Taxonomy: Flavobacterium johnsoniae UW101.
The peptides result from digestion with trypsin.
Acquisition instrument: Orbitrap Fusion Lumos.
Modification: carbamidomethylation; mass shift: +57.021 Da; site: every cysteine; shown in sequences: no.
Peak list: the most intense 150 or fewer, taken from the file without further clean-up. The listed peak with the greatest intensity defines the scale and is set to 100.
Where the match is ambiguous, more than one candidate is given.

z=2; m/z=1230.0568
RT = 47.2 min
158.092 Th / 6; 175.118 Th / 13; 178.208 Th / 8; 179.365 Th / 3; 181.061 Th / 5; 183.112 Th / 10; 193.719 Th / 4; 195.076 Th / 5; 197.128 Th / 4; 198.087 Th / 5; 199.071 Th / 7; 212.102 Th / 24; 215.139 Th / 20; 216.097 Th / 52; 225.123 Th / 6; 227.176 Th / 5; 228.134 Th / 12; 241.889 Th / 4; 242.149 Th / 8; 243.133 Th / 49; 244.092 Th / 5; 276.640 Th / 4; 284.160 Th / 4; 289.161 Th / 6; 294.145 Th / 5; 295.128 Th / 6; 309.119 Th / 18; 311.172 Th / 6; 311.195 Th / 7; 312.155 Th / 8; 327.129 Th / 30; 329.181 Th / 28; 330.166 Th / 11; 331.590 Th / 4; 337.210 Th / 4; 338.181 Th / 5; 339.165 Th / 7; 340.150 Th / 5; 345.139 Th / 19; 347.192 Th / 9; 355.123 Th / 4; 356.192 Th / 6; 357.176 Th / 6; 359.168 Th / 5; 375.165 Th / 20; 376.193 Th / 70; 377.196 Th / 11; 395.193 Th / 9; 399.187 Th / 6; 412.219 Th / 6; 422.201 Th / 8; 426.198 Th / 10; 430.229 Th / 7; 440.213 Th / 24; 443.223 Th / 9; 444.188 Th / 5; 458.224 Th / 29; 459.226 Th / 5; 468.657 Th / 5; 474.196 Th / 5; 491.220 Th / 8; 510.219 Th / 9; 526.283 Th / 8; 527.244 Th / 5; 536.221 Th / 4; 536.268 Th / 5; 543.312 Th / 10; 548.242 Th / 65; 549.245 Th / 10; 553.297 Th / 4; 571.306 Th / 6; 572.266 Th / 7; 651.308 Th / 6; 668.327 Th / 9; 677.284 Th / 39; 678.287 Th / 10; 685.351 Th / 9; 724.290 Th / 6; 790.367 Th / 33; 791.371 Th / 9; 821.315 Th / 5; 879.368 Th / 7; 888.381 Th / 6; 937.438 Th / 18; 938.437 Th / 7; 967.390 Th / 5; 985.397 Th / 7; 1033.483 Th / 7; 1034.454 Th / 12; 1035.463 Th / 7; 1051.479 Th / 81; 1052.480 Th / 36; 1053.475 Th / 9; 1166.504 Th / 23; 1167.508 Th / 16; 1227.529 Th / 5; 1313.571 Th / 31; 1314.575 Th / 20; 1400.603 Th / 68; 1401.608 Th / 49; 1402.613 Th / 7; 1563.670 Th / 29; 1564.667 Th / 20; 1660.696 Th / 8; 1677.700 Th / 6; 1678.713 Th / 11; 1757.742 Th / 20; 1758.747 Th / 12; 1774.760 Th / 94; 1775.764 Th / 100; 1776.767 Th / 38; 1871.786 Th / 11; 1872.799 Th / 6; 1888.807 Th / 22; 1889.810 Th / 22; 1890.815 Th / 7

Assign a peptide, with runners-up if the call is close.
IESQLNPNYSFDNFLEGDSNR
Match probability: 99%

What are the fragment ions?
- y(1)-NH3, 158.092
- y(1), 175.118
- internal SQ-H2O, 198.087
- internal NP, 212.102
- a(2), 215.139
- internal SQ, 216.097
- b(2)-H2O, 225.123
- internal LN, 228.134
- internal QL, 242.149
- b(2), 243.133
- y(2), 289.161
- internal SQL-H2O, 311.172
- b(3)-H2O, 312.155
- internal ESQ-H2O, 327.129
- internal SQL, 329.181
- b(3), 330.166
- internal ESQ, 345.139
- internal QLN, 356.192
- y(3)-NH3, 359.168
- internal PNY, 375.165
- y(3), 376.193
- y(3) 13C, 377.196
- a(4), 430.229
- b(4)-H2O, 440.213
- internal SQLN, 443.223
- b(4), 458.224
- b(4) 13C, 459.226
- y(4)-NH3, 474.196
- y(4), 491.220
- a(5), 543.312
- y(5), 548.242
- y(5) 13C, 549.245
- b(5)-H2O, 553.297
- b(5), 571.306
- b(6)-NH3, 668.327
- y(6), 677.284
- y(6) 13C, 678.287
- b(6), 685.351
- internal PNYSFD, 724.290
- y(7), 790.367
- y(7) 13C, 791.371
- y(15)-NH3(2+), 879.368
- y(8), 937.438
- y(8) 13C, 938.437
- y(9)-NH3, 1034.454
- y(9)-NH3 13C, 1035.463
- y(9), 1051.479
- y(9) 13C, 1052.480
- y(9) 13C2, 1053.475
- y(10), 1166.504
- y(10) 13C, 1167.508
- y(11), 1313.571
- y(11) 13C, 1314.575
- y(12), 1400.603
- y(12) 13C, 1401.608
- y(12) 13C2, 1402.613
- y(13), 1563.670
- y(13) 13C, 1564.667
- y(14)-NH3, 1660.696
- y(14), 1677.700
- y(14) 13C, 1678.713
- y(15)-NH3, 1757.742
- y(15)-NH3 13C, 1758.747
- y(15), 1774.760
- y(15) 13C, 1775.764
- y(15) 13C2, 1776.767
- y(16)-NH3, 1871.786
- y(16)-NH3 13C, 1872.799
- y(16), 1888.807
- y(16) 13C, 1889.810
- y(16) 13C2, 1890.815